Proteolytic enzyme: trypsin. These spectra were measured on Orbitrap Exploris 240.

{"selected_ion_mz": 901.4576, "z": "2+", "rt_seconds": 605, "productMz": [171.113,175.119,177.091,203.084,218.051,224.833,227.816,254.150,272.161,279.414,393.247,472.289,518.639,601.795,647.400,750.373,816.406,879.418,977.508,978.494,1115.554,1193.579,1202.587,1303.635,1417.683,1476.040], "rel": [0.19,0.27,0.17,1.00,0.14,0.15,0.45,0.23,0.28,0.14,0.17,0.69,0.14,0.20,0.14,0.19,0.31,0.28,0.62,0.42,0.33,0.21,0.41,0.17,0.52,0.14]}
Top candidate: GITINTSHVEYDSPIR
ID confidence: confident, 99%
Formula: C78H124N22O27
Error: +0.0 ppm
Share of listed intensity explained: 56%
Cleavages seen: 11 of 15
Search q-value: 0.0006
Peak assignments:
175.12  y1
472.29  y4
750.37  y6
879.42  y7
978.49  y8
1115.55  y9
1202.59  y10
601.80  y10++
1303.64  y11
816.41  y14++
171.11  b2
272.16  b3
1417.68  b13
254.15  b3-H2O